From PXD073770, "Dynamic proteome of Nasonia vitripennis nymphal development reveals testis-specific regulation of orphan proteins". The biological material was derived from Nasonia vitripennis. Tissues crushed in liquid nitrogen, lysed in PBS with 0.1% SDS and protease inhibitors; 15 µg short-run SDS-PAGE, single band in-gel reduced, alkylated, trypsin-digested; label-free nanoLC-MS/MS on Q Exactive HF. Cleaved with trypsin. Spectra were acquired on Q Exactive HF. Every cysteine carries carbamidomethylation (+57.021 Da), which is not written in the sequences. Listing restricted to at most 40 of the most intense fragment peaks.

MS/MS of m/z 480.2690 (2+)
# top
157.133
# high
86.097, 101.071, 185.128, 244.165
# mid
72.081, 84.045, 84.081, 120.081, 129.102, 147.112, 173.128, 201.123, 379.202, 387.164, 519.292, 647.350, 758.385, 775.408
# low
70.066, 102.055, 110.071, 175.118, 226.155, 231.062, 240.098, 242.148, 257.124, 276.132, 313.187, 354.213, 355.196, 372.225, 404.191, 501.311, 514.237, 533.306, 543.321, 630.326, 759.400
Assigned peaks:
70.07 immonium P
84.05 immonium Q-NH3
84.08 immonium K-NH3
86.10 immonium L/I
101.07 immonium Q
120.08 immonium F
129.10 y1-H2O
147.11 y1
157.13 a2
185.13 b2
226.16 y2-H2O
242.15 LQ internal
244.17 y2
257.12 QQ internal
276.13 QF internal
313.19 b3
354.21 y3-H2O
355.20 y3-NH3
372.23 y3
404.19 QQF internal
519.29 y4
630.33 y5-NH3
647.35 y5
758.39 y6-NH3
775.41 y6
Sequence: ALQQFQPK - very high
Elemental formula: C44H70N12O12
Calculated monoisotopic mass: 958.5236 Da
Share of listed intensity explained: 78%
Cleavages seen: 6 of 7
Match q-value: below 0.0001
From protein: ATP-citrate synthase (100119651, A0A7M7H182)
Organism: Nasonia vitripennis
Measured neutral mass: 958.523 Da
Order not shown by the fragments: A1-L2